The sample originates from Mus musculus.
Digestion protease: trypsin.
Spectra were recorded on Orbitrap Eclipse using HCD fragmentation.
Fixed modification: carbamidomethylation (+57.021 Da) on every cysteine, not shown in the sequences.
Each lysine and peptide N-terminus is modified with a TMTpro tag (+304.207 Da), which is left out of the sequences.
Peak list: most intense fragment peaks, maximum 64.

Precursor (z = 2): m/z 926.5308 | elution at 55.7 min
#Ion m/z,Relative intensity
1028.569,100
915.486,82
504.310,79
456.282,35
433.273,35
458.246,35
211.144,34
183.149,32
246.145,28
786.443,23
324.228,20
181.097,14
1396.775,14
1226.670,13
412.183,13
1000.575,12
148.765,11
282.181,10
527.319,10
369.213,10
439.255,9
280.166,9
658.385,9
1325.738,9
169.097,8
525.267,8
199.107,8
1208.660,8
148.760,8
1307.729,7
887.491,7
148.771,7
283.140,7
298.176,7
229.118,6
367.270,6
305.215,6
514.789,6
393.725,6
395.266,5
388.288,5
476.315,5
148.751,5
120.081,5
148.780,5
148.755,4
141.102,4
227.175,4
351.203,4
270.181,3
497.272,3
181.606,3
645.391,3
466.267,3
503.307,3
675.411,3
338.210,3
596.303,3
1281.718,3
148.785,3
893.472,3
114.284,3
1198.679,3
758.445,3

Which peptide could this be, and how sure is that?
QAPGQELPTVAPILN 99%

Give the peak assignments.
246.145: y2; 456.282: y4; 527.319: y5; 433.273: b1; 504.310: b2; 658.385: b4; 786.443: b5; 915.486: b6; 1028.569: b7; 1226.670: b9; 1325.738: b10; 1396.775: b11; 229.118: y2-NH3; 439.255: y4-NH3; 1208.660: b9-H2O; 1307.729: b10-H2O; 476.315: a2; 758.445: a5; 887.491: a6; 1000.575: a7; 1198.679: a9; 141.102: internal-AP-CO; 169.097: internal-AP; 181.097: internal-PT-H2O; 183.149: internal-LP-CO; 199.107: internal-PT; 211.144: internal-LP; 227.175: internal-IL; 280.166: internal-PTV-H2O; 282.181: internal-API; 283.140: internal-PGQ; 298.176: internal-PTV; 324.228: internal-PIL; 369.213: internal-PTVA; 395.266: internal-APIL; 412.183: internal-PGQE; 466.267: internal-PTVAP; 525.267: internal-PGQEL; 305.215: whole tag